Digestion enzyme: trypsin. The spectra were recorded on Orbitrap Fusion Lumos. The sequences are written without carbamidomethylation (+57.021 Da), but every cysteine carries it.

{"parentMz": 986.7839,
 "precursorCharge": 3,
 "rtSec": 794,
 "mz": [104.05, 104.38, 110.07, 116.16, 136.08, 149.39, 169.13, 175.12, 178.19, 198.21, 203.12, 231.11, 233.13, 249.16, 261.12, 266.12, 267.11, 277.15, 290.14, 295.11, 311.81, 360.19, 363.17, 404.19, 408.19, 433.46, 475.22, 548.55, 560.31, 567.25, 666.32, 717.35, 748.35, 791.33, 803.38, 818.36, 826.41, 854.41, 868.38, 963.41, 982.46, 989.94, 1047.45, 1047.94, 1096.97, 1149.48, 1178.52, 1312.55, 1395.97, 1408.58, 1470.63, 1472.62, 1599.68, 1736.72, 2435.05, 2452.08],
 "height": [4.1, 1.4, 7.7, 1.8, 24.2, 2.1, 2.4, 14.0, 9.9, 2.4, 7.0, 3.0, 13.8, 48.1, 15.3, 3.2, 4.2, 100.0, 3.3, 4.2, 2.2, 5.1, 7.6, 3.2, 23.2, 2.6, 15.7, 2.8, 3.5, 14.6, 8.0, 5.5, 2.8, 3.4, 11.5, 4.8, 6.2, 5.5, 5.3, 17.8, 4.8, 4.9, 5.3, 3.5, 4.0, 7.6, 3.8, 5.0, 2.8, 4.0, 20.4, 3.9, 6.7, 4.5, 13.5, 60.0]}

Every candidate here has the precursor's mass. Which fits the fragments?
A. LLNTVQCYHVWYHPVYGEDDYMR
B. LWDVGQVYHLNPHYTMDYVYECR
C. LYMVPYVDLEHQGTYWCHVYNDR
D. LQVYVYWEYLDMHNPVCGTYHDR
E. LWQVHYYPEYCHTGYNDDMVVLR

LYMVPYVDLEHQGTYWCHVYNDR, choice C. Looking at matched b and y ions, we get 1 for A, 1 for B, 14 for C, 5 for D and 1 for E.

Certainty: 0.99
Fragment assignments:
y1+: 175.12
y2+: 290.14
y3+: 404.19
y4+: 567.25
y5+: 666.32
y6+: 803.38
y7+: 963.41
y8+: 1149.48
y9+: 1312.55
y11+: 1470.63
y13++: 868.38
y19+: 2452.08
b2+: 277.15
b3+: 408.19
y12-NH3++: 791.33
y19-NH3+: 2435.05
b16-NH3++: 989.94
a2+: 249.16
int. MV-CO: 203.12
int. MV: 231.11
int. PY-CO: 233.13
int. PY: 261.12
int. HQ: 266.12
int. YM: 295.11
int. VPY: 360.19
int. PYVD: 475.22
int. PYVDLE: 717.35
imm(M): 104.05
imm(H): 110.07
imm(Y): 136.08